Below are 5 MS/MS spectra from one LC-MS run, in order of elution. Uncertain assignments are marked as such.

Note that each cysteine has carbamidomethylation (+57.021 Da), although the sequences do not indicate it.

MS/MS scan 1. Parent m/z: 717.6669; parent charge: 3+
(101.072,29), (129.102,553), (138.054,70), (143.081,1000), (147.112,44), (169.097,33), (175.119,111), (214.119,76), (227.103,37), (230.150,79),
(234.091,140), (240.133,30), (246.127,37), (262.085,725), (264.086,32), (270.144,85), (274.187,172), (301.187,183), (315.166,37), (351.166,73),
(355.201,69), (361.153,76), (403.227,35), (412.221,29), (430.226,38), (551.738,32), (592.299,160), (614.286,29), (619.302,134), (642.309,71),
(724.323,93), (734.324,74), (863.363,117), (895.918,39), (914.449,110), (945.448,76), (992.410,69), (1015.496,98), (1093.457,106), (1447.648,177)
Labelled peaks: [(175.12, "y(1) +R"), (274.19, "y(2) +V"), (403.23, "y(3) +E"), (619.30, "y(5) +SE"), (734.32, "y(6) +D"), (863.36, "y(7) +E"), (992.41, "y(8) +E"), (1093.46, "y(9) +T"), (1447.65, "y(12) +PEK"), (724.32, "y(12)++"), (895.92, "y(15)++ +NTK"), (945.45, "y(16)++ +V"), (262.09, "b(2) +[+43.0058]-SM"), (361.15, "b(3) +V"), (234.09, "a(2)"), (214.12, "int. VN"), (227.10, "int. PE"), (230.15, "int. TK"), (315.17, "int. VNT")]
Ranked matches:
1) [+43.0058]-SMVNTKPEKTEEDSEEVR [firm, 99%]
Mods: carbamylation on the N-terminus
Intensity explained: 46%
From protein: Hsp90 co-chaperone Cdc37 (CDC37, Q16543)
Location: 127-144
Species: Homo sapiens

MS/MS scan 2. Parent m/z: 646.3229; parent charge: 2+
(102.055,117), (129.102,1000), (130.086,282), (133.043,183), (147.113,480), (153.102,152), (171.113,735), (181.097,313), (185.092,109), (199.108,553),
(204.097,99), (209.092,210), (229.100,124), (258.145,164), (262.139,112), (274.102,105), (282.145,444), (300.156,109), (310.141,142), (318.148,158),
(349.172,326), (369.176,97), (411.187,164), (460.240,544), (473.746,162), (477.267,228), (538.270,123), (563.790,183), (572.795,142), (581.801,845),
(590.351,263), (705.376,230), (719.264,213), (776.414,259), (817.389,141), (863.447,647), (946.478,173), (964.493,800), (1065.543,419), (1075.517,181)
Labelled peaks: [(147.11, "y(1) +K"), (262.14, "y(2) +D"), (349.17, "y(3) +S"), (477.27, "y(4) +K"), (590.35, "y(5) +L"), (705.38, "y(6) +D"), (776.41, "y(7) +A"), (863.45, "y(8) +S"), (964.49, "y(9) +T"), (1065.54, "y(10) +T"), (581.80, "y(11)++ +P"), (129.10, "y(1)-H2O"), (130.09, "y(1)-NH3"), (460.24, "y(4)-NH3"), (946.48, "y(9)-H2O"), (473.75, "y(9)-H2O++"), (572.80, "y(11)-H2O++"), (209.09, "b(2)-H2O"), (310.14, "b(3)-H2O"), (411.19, "b(4)-H2O"), (102.06, "a(1)"), (199.11, "a(2)"), (300.16, "a(3)"), (274.10, "int. SAD")]
Ranked matches:
1) [+42.0106]-SPTTSADLKSDK [firm, 99%]
Mods: acetylation on the N-terminus
Intensity explained: 71%
From protein: Breast carcinoma-amplified sequence 1 (BCAS1, O75363)
Location: 314-325
Species: Homo sapiens

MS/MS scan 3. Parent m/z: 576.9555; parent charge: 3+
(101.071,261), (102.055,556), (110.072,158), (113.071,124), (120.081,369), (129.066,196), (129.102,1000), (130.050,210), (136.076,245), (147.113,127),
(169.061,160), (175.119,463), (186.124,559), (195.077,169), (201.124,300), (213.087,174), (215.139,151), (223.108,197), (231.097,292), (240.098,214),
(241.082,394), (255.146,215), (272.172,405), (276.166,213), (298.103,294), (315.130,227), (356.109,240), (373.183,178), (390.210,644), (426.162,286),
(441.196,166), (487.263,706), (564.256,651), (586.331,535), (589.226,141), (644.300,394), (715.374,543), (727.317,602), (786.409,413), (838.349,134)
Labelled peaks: [(175.12, "y(1) +R"), (272.17, "y(2) +P"), (487.26, "y(4) +SQ"), (586.33, "y(5) +V"), (715.37, "y(6) +E"), (786.41, "y(7) +A"), (255.15, "y(2)-NH3"), (241.08, "b(2)-H2O"), (356.11, "b(3)-H2O"), (102.06, "a(1)"), (231.10, "a(2)"), (101.07, "Imm-Q")]
Ranked matches:
1) EEDIGKN[+0.9840]RAEVSQPR [fair, 65%]
2) EEDIGKNR[+0.9840]AEVSQPR [speculative, 25%]
From protein: Ubiquitin-like modifier-activating enzyme 1 (UBA1, P22314)
Location: 120-134
Species: Homo sapiens

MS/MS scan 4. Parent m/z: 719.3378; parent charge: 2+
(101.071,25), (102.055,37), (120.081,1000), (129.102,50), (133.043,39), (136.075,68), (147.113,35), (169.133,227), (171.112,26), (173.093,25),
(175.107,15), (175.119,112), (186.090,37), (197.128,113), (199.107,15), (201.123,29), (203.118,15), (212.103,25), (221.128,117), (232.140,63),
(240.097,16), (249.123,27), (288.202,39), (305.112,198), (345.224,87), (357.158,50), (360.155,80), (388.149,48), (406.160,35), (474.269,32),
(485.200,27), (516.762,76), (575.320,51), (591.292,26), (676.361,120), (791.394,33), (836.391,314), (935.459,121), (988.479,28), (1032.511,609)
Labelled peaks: [(175.12, "y(1) +R"), (232.14, "y(2) +G"), (345.22, "y(3) +L"), (474.27, "y(4) +E"), (676.36, "y(6) +TT"), (836.39, "y(7) +C"), (935.46, "y(8) +V"), (1032.51, "y(9) +P"), (516.76, "y(9)++"), (305.11, "b(2) +[+42.0106]-DF"), (406.16, "b(3) +T"), (388.15, "b(3)-H2O"), (485.20, "b(4)-H2O"), (169.13, "int. PV-CO"), (171.11, "int. LG"), (197.13, "int. PV"), (199.11, "int. TP"), (221.13, "int. FT-CO"), (249.12, "int. FT"), (357.16, "int. PVC"), (102.06, "Imm-E"), (120.08, "Imm-F"), (133.04, "Imm-C(cam)")]
Ranked matches:
1) [+42.0106]-DFTPVCTTELGR [firm, 99%]
Mods: acetylation on the N-terminus
Intensity explained: 85%
From protein: Peroxiredoxin-6 (PRDX6, P30041)
Location: 42-53
Species: Homo sapiens

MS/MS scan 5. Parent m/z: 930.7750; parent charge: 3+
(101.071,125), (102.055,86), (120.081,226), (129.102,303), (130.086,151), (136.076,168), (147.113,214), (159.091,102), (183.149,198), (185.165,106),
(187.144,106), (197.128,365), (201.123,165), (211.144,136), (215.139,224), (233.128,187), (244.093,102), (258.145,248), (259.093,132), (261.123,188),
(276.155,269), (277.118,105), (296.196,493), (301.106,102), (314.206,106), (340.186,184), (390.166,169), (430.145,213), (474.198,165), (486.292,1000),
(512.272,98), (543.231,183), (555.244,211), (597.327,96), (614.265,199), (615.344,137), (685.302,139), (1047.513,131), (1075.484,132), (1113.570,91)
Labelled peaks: [(147.11, "y(1) +K"), (276.16, "y(2) +E"), (486.29, "y(4) +PI"), (1075.48, "y(8)"), (215.14, "b(2) +LT"), (314.21, "b(3) +V"), (129.10, "y(1)-H2O"), (130.09, "y(1)-NH3"), (258.15, "y(2)-H2O"), (597.33, "y(5)-H2O"), (197.13, "b(2)-H2O"), (296.20, "b(3)-H2O"), (187.14, "a(2)"), (183.15, "int. PI-CO"), (201.12, "int. TV"), (211.14, "int. PI"), (244.09, "int. DQ"), (340.19, "int. EPI"), (474.20, "int. PGFGD"), (101.07, "Imm-Q"), (102.06, "Imm-E"), (120.08, "Imm-F"), (159.09, "Imm-W")]
Ranked matches:
1) LTVIDTPGFGDQINNENCWEPIEK isolated at M+1 [good, 90%]
Mods: only the fixed ones
Intensity explained: 67%
From protein: Neuronal-specific septin-3 (SEPTIN3, Q9UH03)
Location: 121-144
Species: Homo sapiens

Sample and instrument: Sample from Homo sapiens. Recorded for this sample: run type: fraction series; material: post-mortem brain tissue; clinical group: dementia; fraction: ERLIC fraction 11. Protein cleavage by trypsin. Fragmentation by HCD.